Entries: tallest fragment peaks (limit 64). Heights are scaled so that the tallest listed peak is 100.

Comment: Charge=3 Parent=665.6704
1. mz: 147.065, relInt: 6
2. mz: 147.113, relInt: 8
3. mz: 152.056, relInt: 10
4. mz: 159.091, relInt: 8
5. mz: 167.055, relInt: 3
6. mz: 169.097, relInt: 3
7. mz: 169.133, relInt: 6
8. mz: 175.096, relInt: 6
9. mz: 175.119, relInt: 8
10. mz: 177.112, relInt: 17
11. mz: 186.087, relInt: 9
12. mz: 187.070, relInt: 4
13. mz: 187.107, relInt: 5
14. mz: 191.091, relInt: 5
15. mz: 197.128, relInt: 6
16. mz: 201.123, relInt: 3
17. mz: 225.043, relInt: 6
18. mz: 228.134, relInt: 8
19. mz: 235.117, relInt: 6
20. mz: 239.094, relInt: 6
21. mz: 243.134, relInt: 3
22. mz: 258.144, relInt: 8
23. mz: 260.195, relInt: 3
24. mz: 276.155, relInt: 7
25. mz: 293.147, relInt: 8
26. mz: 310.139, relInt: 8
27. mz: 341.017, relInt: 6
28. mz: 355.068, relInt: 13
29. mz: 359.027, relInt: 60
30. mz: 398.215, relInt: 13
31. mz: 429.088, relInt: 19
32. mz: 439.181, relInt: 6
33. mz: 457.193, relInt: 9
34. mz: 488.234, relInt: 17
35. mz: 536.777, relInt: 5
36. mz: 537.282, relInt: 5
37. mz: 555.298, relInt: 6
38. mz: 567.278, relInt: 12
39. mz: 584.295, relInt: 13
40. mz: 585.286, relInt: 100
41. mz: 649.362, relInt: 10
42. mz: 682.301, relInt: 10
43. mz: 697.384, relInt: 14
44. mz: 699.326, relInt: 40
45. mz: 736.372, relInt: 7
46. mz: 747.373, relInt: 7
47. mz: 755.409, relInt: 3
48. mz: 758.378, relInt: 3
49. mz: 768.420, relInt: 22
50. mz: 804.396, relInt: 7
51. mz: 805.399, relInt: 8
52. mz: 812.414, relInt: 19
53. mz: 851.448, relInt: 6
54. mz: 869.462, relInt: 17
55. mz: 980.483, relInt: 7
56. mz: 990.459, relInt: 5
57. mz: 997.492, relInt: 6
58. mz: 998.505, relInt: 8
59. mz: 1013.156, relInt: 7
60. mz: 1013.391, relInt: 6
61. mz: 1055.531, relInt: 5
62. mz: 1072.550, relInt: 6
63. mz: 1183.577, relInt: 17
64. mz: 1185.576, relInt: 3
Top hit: FLHWLATEGQINPPDEK
Confidence in the match: high, 99%
Could also be: n/a
Modified residues: none; Formula: C92H135N23O27; Error: -0.2 ppm; Matched intensity: 58%; Bonds covered: 13 of 16; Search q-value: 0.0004; Protein: Xaa-pro aminopeptidase (CCNA_01593, A0A0H3C8H0); Organism: Caulobacter vibrioides; Observed mass: 1993.989 Da
Explained peaks: 585.286 [y5] | 699.326 [y6] | 768.420 [b6] | 812.414 [y7] | 869.462 [b7] | 1183.577 [b10] | 488.234 [y4] | 697.384 [b5] | 398.215 [b3] | 584.295 [b4] | 567.278 [y5-H2O] | 682.301 [y6-NH3] | 186.087 [GQ internal] | 147.113 [y1] | 998.505 [b8] | 258.144 [y2-H2O] | 310.139 [PPD internal] | 159.091 [immonium W] | 228.134 [IN internal] | 293.147 [y5++] | 276.155 [y2] | 980.483 [b8-H2O] | 997.492 [y9] | 851.448 [b7-H2O] | 439.181 [PPDE internal] | 1055.531 [b9] | 187.070 [EG internal]

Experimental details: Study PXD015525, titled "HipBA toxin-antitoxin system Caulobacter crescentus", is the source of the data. Biological source: Caulobacter vibrioides NA1000. Conditions of this sample: strain: NA1000; material: cells; genotype: wild type; time: exponential phase; medium: PYE; extract: SCX fraction, IMAC phosphopeptide enrichment. enzyme=trypsin. Acquired on Q Exactive with HCD.